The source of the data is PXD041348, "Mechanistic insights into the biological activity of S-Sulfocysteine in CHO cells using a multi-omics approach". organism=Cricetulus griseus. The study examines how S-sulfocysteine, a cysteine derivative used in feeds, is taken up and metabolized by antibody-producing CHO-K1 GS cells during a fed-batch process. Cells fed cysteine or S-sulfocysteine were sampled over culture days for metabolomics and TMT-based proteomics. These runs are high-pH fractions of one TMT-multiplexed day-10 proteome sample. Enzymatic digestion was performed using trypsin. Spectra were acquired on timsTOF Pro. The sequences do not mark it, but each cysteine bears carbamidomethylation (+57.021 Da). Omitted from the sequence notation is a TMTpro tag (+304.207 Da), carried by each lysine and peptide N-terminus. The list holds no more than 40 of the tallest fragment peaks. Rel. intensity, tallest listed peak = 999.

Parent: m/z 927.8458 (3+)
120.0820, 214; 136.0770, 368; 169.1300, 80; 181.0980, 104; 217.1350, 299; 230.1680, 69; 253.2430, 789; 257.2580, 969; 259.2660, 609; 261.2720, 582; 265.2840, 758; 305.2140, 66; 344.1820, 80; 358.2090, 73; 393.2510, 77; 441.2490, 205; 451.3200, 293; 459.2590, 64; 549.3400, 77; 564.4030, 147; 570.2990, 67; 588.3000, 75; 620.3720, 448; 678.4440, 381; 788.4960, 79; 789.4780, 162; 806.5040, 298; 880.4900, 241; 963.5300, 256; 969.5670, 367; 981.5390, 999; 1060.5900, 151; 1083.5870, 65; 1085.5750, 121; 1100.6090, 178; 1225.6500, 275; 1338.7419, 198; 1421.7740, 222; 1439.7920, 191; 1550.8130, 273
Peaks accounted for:
imm. F 120.08
imm. Y 136.08
cleaved tag 305.21
int(LTE) 344.18
int(PFL) 358.21
y1 451.32
int(TPFL) 459.26
b2 549.34
y2 564.40
int(PFLTE) 588.30
b3 620.37
y3 678.44
y4-H2O 788.50
y4-NH3 789.48
y4 806.50
b5 880.49
b6-H2O 963.53
y5 969.57
b6 981.54
b7-H2O 1060.59
y6-NH3 1083.59
y6 1100.61
b8 1225.65
b9 1338.74
b10-H2O 1421.77
b10 1439.79
b11-H2O 1550.81
Candidate: LMAPYTPFLTELMYQNLK (0.99)
PTMs: only the fixed ones | Formula: C118[13C]14H207N23[15N]4O33S2 | Theoretical neutral mass: 2780.5142 Da | Error: +0.5 ppm | Matched intensity: 57% | Bonds covered: 13 of 17 | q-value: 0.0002 | Protein: Isoleucine--tRNA ligase, cytoplasmic (Iars1, G3HP24) | Order not fixed by the main ion series: L1-M2, P4-Y5, P7-F8, E11-L12